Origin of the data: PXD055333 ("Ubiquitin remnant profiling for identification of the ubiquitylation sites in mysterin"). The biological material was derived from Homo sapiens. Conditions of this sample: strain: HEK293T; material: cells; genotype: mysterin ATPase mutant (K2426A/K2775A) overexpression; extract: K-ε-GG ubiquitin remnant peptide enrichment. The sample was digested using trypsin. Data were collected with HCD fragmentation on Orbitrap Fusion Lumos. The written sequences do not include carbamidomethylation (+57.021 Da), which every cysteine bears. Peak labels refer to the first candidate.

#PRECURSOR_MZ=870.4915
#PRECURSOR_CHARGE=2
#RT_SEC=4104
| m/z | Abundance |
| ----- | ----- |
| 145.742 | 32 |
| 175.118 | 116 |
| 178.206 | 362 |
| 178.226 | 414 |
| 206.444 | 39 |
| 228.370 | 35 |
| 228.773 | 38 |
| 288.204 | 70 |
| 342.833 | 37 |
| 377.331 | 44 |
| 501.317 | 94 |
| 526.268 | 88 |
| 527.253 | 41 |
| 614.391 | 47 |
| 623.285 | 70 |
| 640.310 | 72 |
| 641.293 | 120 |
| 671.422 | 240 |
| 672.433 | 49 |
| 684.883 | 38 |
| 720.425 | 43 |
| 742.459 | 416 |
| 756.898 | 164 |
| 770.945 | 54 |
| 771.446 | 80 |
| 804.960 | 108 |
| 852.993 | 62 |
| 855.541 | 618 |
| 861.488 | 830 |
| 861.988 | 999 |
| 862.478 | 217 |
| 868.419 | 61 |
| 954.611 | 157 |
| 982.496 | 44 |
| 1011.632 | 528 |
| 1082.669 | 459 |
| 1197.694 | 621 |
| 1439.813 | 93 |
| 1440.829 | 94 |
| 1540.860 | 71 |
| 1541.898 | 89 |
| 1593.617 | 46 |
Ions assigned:
175.118 → y1 +R
288.204 → y2 +L
501.317 → y4 +NV
614.391 → y5 +L
671.422 → y6 +G
742.459 → y7 +A
855.541 → y8 +I
954.611 → y9 +V
1011.632 → y10 +G
1082.669 → y11 +A
1197.694 → y12 +D
720.425 → y13++ +K(+114.04)
770.945 → y14++ +T
526.268 → b4-NH3
640.310 → b5-H2O
641.293 → b5-NH3
868.419 → b8-NH3
861.488 → parent-H2O++
861.988 → parent-NH3++
771.446 → y14++ iso1
Best match: QATK(+114.04)DAGVIAGLNVLR
Confidence: very high, 99%
Modifications: a diglycine remnant of ubiquitin on K4; Molecular formula: C74H130N24O24; Calculated mass: 1738.9690 Da; Explained intensity: 72%; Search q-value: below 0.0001; Observed mass: 1738.968 Da; Order not shown by the fragments: Q1-A2, N13-V14